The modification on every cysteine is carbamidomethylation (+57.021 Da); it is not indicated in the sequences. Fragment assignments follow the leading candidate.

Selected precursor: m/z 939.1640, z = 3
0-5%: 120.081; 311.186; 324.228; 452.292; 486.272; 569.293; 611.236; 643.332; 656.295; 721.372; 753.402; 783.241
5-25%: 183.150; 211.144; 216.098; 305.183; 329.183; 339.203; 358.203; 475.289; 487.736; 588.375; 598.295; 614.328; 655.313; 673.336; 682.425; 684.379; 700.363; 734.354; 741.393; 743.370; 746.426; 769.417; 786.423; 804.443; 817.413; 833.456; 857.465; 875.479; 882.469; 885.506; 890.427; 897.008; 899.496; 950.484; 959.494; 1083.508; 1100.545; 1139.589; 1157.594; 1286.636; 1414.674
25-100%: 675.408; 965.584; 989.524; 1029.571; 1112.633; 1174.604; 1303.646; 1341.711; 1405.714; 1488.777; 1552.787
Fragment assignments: 120.081 immonium F, 216.098 b2, 305.183 y3, 329.183 b3, 339.203 PLQ internal, 475.289 y5, 486.272 PLQF internal, 588.375 y6, 598.295 b6-H2O, 614.328 PLQFQ internal, 643.332 y13-H2O²⁺, 655.313 b7-H2O, 656.295 b7-NH3, 673.336 b7, 675.408 y7, 743.370 PLQFQE internal, 786.423 b8, 804.443 y8, 857.465 y9-H2O, 875.479 y9, 882.469 b9-NH3, 899.496 b9, 950.484 y18-NH3²⁺, 989.524 y10, 1100.545 y11-NH3, 1157.594 y12-NH3, 1174.604 y12, 1286.636 y13-NH3, 1303.646 y13, 1414.674 y14-NH3
Candidate sequences:
* TNLVGMGILPLQFQEGQNAESLGLTGK [0.99]
Modifications: none; Elemental formula: C123H203N33O40S; Precursor mass error: +4.1 ppm; Cleavages seen: 14 of 26; From protein: aconitate hydratase (BN1205_067770, B9Q836); Location: 965-991; Order not shown by the fragments: T1-N2, V4-G7, P10-Q14, G16-Q17, G23-L24, T25-K27
Looks chimeric with: LPIFGGDFPVSPM(ox)LTLR [z=2] - 211.144 b2, 324.228 b3, 700.363 b7, 746.426 y6, 833.456 y7, 1405.714 y13, 1552.787 y14

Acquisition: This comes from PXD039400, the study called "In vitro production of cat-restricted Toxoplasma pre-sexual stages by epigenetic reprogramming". The study's record names Homo sapiens and Toxoplasma gondii RH. Sample details: strain: RH AP2XII-1 mAID / AP2XI-2 mAID; material: infected human foreskin fibroblast cells; genotype: AP2XII-1 and AP2XI-2 conditional double knockdown (auxin-inducible degron); treatment: indole-3-acetic acid (AP2 depletion); time: 48 h; medium: DMEM with 10% fetal bovine serum. Digestion of the proteins employed trypsin. Measurements were performed with Q Exactive HF as the instrument.